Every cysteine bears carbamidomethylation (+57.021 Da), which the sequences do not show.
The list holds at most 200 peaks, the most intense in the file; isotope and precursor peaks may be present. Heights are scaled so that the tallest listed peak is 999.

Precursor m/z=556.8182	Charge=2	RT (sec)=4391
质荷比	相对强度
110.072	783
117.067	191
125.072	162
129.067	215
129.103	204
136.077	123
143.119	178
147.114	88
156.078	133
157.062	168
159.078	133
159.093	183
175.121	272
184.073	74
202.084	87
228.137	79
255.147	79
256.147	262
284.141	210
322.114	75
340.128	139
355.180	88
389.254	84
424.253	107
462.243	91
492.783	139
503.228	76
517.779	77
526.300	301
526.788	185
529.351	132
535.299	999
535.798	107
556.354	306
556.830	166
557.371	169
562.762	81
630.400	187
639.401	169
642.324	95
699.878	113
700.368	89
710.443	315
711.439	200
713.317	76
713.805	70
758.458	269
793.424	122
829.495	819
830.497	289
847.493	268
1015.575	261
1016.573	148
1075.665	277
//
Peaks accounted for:
159.09: immonium W
175.12: y1
256.15: a2
284.14: b2
355.18: b3
529.35: y5
630.40: y6
758.46: y7
829.50: y8
830.50: y8 isotope
1015.58: y9
1016.57: y9 isotope
Likeliest peptide: PWAQTVVVGR
Assignment confidence: 99%
Could also be: none in contention
Intensity explained: 29%
Backbone bonds with an ion: 6 of 9
Species: Homo sapiens
Neutral mass: 1111.622 Da
Residues whose order the peaks leave open: V6-G9

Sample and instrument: Sampled organism(s): Homo sapiens. Experimental condition: material: RNA pull-down eluate; treatment: bait: biotinylated antisense HILPS RNA (control). Protein cleavage by trypsin. MS/MS on Q Exactive, fragmentation by HCD.